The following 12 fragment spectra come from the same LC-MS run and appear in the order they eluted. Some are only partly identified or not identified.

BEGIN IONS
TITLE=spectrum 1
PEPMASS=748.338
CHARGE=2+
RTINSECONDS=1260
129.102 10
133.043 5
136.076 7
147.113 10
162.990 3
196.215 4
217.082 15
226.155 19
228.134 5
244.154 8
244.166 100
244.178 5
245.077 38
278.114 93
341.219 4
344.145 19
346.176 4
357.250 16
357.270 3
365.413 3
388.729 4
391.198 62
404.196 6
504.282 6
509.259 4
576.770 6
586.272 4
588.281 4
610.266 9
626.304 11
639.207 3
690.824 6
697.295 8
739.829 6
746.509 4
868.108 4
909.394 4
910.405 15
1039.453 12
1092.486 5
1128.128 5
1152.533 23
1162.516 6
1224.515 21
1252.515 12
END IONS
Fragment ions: no ion series assigned
Top hit: no peptide assigned

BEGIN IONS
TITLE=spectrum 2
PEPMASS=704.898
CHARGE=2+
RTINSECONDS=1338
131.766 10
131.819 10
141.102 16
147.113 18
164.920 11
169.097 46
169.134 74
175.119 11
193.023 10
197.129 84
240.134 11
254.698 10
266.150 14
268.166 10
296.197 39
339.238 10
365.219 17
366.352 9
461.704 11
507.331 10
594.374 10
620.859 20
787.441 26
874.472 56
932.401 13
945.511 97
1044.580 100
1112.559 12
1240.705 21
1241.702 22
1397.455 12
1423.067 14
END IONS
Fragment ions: {"175.119": "y1", "787.441": "y7", "874.472": "y8", "945.511": "y9", "1044.580": "y10", "1240.705": "y12", "620.859": "y12++", "169.097": "b2", "266.150": "b3", "365.219": "b4", "141.102": "a2", "169.134": "int. PV-CO", "197.129": "int. PV", "268.166": "int. APV", "296.197": "int. PVV", "1241.702": "y12 isotope"}
Top hit: PAPVVASGNQVTLR [99%]
PTMs: none
Theoretical neutral mass: 1407.7834 Da

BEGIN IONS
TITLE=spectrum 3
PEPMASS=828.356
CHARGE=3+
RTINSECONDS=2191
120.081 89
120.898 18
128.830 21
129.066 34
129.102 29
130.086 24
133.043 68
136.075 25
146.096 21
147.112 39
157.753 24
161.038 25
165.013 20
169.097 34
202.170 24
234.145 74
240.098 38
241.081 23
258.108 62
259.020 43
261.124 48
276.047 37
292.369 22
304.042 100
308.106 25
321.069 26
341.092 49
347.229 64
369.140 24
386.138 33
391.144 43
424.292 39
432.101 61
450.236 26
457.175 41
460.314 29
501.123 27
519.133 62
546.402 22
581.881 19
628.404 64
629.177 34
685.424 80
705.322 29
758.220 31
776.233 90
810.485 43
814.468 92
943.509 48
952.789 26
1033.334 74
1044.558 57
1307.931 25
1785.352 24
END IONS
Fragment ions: {"147.112": "y1", "234.145": "y2", "347.229": "y3", "460.314": "y4", "628.404": "y6", "685.424": "y7", "814.468": "y8", "943.509": "y9", "1044.558": "y10", "321.069": "b2", "432.101": "b3", "519.133": "b4", "776.233": "b6", "1033.334": "b8", "129.102": "y1-H2O", "130.086": "y1-NH3", "501.123": "b4-H2O", "629.177": "b5-H2O", "758.220": "b6-H2O", "133.043": "a1", "169.097": "int. PA", "240.098": "int. QE-H2O", "258.108": "int. QE", "308.106": "int. C[Carbamidomethyl]F", "120.081": "Imm-F"}
Top hit: C[Carbamidomethyl]C[Carbamidomethyl]Q[Ammonia-loss]SQEQEVC[Carbamidomethyl]FTEEGPALISK [75%] / other [25%]

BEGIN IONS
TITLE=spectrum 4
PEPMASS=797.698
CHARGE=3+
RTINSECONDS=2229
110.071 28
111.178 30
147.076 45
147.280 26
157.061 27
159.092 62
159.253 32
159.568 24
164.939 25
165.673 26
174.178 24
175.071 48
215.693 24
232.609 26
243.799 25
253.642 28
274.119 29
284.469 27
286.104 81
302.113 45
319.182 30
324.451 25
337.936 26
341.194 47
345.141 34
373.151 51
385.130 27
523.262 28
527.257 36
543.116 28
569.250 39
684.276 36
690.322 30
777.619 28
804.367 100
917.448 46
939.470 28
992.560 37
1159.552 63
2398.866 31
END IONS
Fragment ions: {"341.194": "y2", "527.257": "y4", "690.322": "y5", "804.367": "y6", "917.448": "y7", "523.262": "y8++", "1159.552": "y9", "175.071": "b2", "157.061": "b2-H2O", "286.104": "b3-H2O", "147.076": "a2", "274.119": "int. DW-CO", "302.113": "int. DW", "345.141": "int. TDQ", "373.151": "int. ADW", "110.071": "Imm-H", "159.092": "Imm-W"}
Top hit: SSEADWVTDQLNQINYADH[Carbamidomethyl]K [40%] / other [60%]

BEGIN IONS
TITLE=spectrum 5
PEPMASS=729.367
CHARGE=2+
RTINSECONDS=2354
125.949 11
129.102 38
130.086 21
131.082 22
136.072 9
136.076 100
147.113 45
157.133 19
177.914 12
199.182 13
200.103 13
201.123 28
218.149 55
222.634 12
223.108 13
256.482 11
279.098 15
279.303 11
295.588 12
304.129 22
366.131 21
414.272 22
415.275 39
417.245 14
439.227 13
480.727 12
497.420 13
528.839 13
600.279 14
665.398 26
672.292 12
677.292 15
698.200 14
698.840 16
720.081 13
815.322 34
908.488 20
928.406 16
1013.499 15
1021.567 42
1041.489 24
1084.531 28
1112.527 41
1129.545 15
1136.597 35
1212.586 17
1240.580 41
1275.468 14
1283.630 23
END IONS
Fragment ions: {"147.113": "y1", "218.149": "y2", "417.245": "y4", "908.488": "y8", "1021.567": "y9", "1136.597": "y10", "815.322": "b7", "928.406": "b8", "1041.489": "b9", "1112.527": "b10", "1240.580": "b11", "129.102": "y1-H2O", "130.086": "y1-NH3", "201.123": "y2-NH3", "304.129": "b3-H2O", "131.082": "a2", "1013.499": "a9", "1084.531": "a10", "1212.586": "a11", "200.103": "int. AQ", "279.098": "int. YD", "366.131": "int. SYD", "136.076": "Imm-Y"}
Top hit: ASYDLQDLLAQAK + a sodium ion in place of a proton (+21.982 Da) (site open) [90%]

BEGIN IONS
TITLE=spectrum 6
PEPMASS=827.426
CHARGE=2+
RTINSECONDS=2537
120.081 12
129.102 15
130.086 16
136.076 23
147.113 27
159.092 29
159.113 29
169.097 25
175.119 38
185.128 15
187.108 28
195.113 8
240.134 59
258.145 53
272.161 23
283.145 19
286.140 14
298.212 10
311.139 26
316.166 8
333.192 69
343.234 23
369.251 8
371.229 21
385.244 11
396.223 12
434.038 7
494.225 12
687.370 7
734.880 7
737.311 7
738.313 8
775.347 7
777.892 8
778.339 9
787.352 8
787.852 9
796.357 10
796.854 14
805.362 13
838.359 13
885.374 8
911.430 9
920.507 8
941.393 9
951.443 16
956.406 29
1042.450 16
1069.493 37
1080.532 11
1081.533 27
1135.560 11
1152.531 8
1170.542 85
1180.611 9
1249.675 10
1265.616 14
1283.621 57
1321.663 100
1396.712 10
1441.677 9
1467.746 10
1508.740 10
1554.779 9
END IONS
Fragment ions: {"147.113": "y1", "333.192": "y2", "885.374": "y7", "956.406": "y8", "1069.493": "y9", "1170.542": "y10", "1283.621": "y11", "1396.712": "y12", "1467.746": "y13", "1554.779": "y14", "777.892": "y14++", "187.108": "b2", "258.145": "b3", "371.229": "b4", "920.507": "b9", "1321.663": "b13", "129.102": "y1-H2O", "130.086": "y1-NH3", "316.166": "y2-NH3", "1152.531": "y10-H2O", "1265.616": "y11-H2O", "169.097": "b2-H2O", "240.134": "b3-H2O", "159.113": "a2", "343.234": "a4", "185.128": "int. AL", "272.161": "int. SAL", "298.212": "int. ALL", "385.244": "int. SALL", "159.092": "Imm-W"}
Top hit: VSALLTLAEQTGDWK with a sodium ion in place of a proton (+21.982 Da) (unlocalised) [90%]

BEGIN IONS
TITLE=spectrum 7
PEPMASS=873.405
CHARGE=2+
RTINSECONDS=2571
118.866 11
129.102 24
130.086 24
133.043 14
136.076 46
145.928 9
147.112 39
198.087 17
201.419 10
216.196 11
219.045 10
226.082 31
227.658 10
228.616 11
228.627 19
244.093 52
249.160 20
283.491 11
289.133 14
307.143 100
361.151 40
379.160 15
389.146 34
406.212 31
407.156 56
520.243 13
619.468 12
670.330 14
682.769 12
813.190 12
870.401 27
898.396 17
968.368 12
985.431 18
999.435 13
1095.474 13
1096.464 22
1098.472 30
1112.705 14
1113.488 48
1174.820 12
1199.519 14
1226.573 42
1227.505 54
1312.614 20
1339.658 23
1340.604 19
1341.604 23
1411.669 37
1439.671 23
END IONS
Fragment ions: {"147.112": "y1", "307.143": "y2", "406.212": "y3", "670.330": "y5", "870.401": "y7", "985.431": "y8", "1113.488": "y9", "1226.573": "y10", "1339.658": "y11", "244.093": "b2", "407.156": "b3", "520.243": "b4", "1227.505": "b10", "1340.604": "b11", "1439.671": "b12", "129.102": "y1-H2O", "130.086": "y1-NH3", "289.133": "y2-H2O", "1095.474": "y9-H2O", "1096.464": "y9-NH3", "226.082": "b2-H2O", "389.146": "b3-H2O", "379.160": "a3", "1199.519": "a10", "1312.614": "a11", "1411.669": "a12", "133.043": "Imm-C(cam)", "136.076": "Imm-Y", "1341.604": "b11 isotope"}
Top hit: ENYLIQDAEEIVC[Carbamidomethyl]K + a sodium ion in place of a proton (+21.982 Da) (site open) [90%]

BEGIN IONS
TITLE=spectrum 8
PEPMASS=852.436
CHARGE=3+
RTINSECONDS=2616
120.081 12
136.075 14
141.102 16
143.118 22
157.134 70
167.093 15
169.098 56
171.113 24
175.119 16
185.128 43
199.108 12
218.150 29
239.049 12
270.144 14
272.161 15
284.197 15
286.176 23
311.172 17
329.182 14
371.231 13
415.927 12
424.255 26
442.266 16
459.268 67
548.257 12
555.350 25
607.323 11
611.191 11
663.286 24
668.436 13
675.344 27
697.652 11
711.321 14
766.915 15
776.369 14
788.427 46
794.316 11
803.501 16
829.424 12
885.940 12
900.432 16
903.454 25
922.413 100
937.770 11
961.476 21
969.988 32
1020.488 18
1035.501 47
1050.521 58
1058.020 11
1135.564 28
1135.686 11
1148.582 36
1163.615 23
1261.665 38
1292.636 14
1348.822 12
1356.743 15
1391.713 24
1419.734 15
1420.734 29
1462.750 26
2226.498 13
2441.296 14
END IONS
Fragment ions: {"175.119": "y1", "459.268": "y4", "675.344": "y6", "788.427": "y7", "903.454": "y8", "1050.521": "y9", "1163.615": "y10", "1391.713": "y12", "1462.750": "y13", "885.940": "y15++", "969.988": "y17++", "1135.564": "y20++", "185.128": "b2", "286.176": "b3", "961.476": "y17-NH3++", "157.134": "a2", "270.144": "int. TPA", "548.257": "int. PANH[Carbamidomethyl]A", "663.286": "int. PANH[Carbamidomethyl]AD", "120.081": "Imm-F", "136.075": "Imm-Y"}
Top hit: AITPAYPANH[Carbamidomethyl]ADIIFDITDGNLR [70%] / other [30%]

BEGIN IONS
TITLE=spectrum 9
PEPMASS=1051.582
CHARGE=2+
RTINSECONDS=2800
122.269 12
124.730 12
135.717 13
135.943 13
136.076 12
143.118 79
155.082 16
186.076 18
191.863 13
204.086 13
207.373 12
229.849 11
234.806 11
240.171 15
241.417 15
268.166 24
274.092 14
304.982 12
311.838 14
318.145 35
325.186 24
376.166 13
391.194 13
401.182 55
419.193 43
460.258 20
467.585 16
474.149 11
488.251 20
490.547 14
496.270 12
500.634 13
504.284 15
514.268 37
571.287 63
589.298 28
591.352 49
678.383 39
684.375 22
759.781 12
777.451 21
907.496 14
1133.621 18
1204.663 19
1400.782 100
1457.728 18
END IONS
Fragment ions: {"591.352": "y5", "678.383": "y6", "777.451": "y7", "1133.621": "y10", "1204.663": "y11", "1400.782": "y13", "268.166": "b2", "325.186": "b3", "488.251": "b4", "589.298": "b5", "571.287": "b5-H2O", "684.375": "b6-H2O", "143.118": "a1", "240.171": "a2", "460.258": "a4", "155.082": "int. PG", "318.145": "int. PGY", "419.193": "int. PGYT", "136.076": "Imm-Y"}
Top hit: [Carbamidomethyl]-IPGYTIPVANIEVSPFTVK [70%] / other [30%]

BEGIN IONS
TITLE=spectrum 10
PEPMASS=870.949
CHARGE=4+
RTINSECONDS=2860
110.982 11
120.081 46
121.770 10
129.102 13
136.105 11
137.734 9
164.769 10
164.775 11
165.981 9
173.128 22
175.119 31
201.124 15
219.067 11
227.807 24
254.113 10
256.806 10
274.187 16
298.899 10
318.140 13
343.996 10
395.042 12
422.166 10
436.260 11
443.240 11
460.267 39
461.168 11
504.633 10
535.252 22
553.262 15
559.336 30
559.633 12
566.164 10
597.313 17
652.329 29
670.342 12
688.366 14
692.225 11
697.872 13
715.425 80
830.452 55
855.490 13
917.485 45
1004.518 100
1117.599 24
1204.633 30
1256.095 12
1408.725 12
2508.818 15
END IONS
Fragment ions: {"175.119": "y1", "274.187": "y2", "460.267": "y3", "559.336": "y4", "715.425": "y6", "830.452": "y7", "917.485": "y8", "1004.518": "y9", "1117.599": "y10", "1204.633": "y11", "1408.725": "y13", "670.342": "b7", "443.240": "y3-NH3", "553.262": "b6-H2O", "652.329": "b7-H2O", "597.313": "b12-H2O++", "173.128": "int. SL-CO", "201.124": "int. SL", "120.081": "Imm-F"}
Top hit: ESGPSLVKPSQTLSLTC[Carbamidomethyl]TVSGFSLSSN[Deamidated]GVVWVR [90%]
PTMs: carbamidomethylation on C17 and deamidation on N27
Theoretical neutral mass: 3479.7606 Da

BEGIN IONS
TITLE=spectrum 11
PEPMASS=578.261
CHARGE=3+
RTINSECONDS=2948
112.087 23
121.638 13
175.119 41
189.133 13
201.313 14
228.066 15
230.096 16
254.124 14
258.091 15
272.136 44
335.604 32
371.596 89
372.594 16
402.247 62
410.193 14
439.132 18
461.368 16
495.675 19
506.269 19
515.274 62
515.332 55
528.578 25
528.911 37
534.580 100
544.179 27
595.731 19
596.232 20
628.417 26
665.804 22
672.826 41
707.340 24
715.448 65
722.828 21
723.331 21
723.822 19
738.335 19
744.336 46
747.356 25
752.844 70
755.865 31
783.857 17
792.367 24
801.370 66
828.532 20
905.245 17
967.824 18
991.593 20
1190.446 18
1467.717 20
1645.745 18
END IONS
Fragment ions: {"175.119": "y1", "402.247": "y3", "515.332": "y4", "628.417": "y5", "715.448": "y6", "828.532": "y7", "991.593": "y8", "672.826": "y11++", "752.844": "y12++", "801.370": "y13++", "534.580": "y13+++", "905.245": "b7", "272.136": "y2-NH3", "744.336": "y12-NH3++", "792.367": "y13-H2O++", "112.087": "Imm-R-NH3"}
Top hit: MPC[Carbamidomethyl]AEDYLSLILNR and a calcium ion in place of two protons (+37.947 Da), position not fixed by the fragments [90%]

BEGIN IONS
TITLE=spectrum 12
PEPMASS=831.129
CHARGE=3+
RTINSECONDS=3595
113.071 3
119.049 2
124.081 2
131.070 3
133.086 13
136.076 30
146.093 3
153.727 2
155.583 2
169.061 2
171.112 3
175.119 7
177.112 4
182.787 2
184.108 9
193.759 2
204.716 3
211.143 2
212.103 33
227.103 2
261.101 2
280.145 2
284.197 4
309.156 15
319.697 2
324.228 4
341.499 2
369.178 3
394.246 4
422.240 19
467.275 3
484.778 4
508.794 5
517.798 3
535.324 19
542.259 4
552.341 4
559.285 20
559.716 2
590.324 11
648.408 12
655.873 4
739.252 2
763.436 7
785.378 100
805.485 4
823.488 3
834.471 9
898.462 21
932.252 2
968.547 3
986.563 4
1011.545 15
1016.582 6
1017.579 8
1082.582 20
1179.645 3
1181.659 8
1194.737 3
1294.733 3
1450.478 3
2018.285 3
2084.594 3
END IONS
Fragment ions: {"175.119": "y1", "559.285": "y5", "280.145": "y5++", "785.378": "y7", "898.462": "y8", "1011.545": "y9", "1082.582": "y10", "1181.659": "y11", "1294.733": "y12", "212.103": "b2", "309.156": "b3", "422.240": "b4", "535.324": "b5", "648.408": "b6", "763.436": "b7", "834.471": "b8", "542.259": "y5-NH3", "1016.582": "b10-H2O", "1179.645": "b11-H2O", "184.108": "a2", "394.246": "a4", "171.112": "int. AV", "211.143": "int. PL", "227.103": "int. PE", "284.197": "int. LVA", "324.228": "int. PLL", "552.341": "int. PLLID", "136.076": "Imm-Y", "1017.579": "b10-H2O isotope"}
Top hit: [Delta:H(2)C(2)]-ANPLLIDAVTYLVALIPEPSAER [90%]
PTMs: an acetaldehyde adduct on the N-terminus
Theoretical neutral mass: 2490.3734 Da

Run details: Proteolysis: trypsin. Instrument used: Q Exactive.